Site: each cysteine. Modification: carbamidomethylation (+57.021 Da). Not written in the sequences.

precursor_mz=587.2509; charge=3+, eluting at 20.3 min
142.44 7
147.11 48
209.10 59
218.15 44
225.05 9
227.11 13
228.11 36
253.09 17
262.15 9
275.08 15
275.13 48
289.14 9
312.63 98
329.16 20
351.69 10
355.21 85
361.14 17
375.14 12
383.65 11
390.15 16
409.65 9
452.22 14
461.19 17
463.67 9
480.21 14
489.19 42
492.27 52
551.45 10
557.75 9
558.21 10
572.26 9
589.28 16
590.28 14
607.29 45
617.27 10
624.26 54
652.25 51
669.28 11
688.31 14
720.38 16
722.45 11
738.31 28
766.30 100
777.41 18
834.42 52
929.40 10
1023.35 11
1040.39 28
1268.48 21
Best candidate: GDRCYNCGGLDHHAK (confidence 0.99)
Mods: only the fixed ones
Calculated monoisotopic mass: 1758.7315 Da
Intensity explained: 69%
Marked peaks:
142.44 7 unknown
147.11 48 y1
209.10 59 int HA
218.15 44 y2
225.05 9 unknown
227.11 13 unknown
228.11 36 unknown
253.09 17 int DH
262.15 9 unknown
275.08 15 int NC
275.13 48 int HH
289.14 9 unknown
312.63 98 unknown
329.16 20 b3
351.69 10 y6-H2O++
355.21 85 y3
361.14 17 unknown
375.14 12 b6-NH3++
383.65 11 b6++
390.15 16 int DHH
409.65 9 unknown
452.22 14 unknown
461.19 17 a4
463.67 9 b7++
480.21 14 unknown
489.19 42 b4
492.27 52 y4
551.45 10 unknown
557.75 9 unknown
558.21 10 unknown
572.26 9 unknown
589.28 16 y5-H2O
590.28 14 unknown
607.29 45 y5
617.27 10 unknown
624.26 54 a5
652.25 51 b5
669.28 11 unknown
688.31 14 unknown
720.38 16 y6
722.45 11 unknown
738.31 28 unknown
766.30 100 b6
777.41 18 y7
834.42 52 y8
929.40 10 unknown
1023.35 11 b9-NH3
1040.39 28 unknown
1268.48 21 b11

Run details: The analysed material came from Equus caballus. The study examines systemic proteome changes in early equine pregnancy by comparing blood plasma from pregnant and non-pregnant Thoroughbred mares at day 14 after ovulation. Plasma results were aligned with proteomes of uterine fluid (histotroph) and conceptus yolk sac fluid from 14-day pregnant mares. Enzymatic digestion was performed using trypsin. The data were collected using HCD fragmentation.